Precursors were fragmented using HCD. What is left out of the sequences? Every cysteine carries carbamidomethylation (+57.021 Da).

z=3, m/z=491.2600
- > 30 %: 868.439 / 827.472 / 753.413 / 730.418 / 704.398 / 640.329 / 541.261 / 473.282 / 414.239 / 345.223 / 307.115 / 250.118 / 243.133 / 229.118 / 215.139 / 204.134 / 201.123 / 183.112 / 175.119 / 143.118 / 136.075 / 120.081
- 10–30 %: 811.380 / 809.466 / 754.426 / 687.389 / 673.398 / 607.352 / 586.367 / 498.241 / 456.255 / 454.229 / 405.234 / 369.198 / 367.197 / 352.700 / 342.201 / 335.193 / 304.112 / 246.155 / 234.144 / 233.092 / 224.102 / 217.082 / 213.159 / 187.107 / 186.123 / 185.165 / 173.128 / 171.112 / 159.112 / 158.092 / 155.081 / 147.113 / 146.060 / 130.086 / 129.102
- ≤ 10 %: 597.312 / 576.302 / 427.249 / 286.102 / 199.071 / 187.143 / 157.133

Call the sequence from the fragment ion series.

Since the precursor at m/z 491.2600 has charge 3+, its neutral mass is 1470.758 Da.

y series, C-terminal residue first, counted from water plus a proton (19.018):
y1 175.119: +156.101 = R
y2 246.155: +71.036 = A
y3 345.223: +99.068 = V
y4 473.282: +128.059 = Q
y5 586.367: +113.085 = L/I
y6 673.398: +87.031 = S
y7 730.418: +57.020 = G
y8 827.472: +97.054 = P
Last y ion to whole peptide (MH+): 644.29 = a gap (residues unknown)

Start at 1.007 (a proton) and follow the b series from the N-terminus:
b2 243.133: +242.126 = a mass that would fit E + L/I, or K + N
b3 342.201: +99.068 = V

Joining the ladders at b 342.201 and y 827.472: 303.10 = a gap (residues unknown)

That gives {242.126}V{303.10}PGSLQVAR; these steps do not settle the rest. Leu and Ile weigh the same, so both are written L.

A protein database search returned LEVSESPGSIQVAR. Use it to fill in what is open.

LE weighs 242.127, for the gap of 242.126.
SES weighs 303.107, for the gap of 303.10.
Peptide mass: 1470.768 Da (calculated).

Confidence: 0.90
Matched peaks: y1-NH3 (158.092); y1 (175.119); a2 (215.139); b2 (243.133); y2 (246.155); int. SES-H2O (286.102); int. SES (304.112); b3 (342.201); y3 (345.223); y8-H2O(2+) (405.234); y8(2+) (414.239); y4-NH3 (456.255); y4 (473.282); y5 (586.367); y6 (673.398); y7 (730.418); y8-H2O (809.466); y8 (827.472)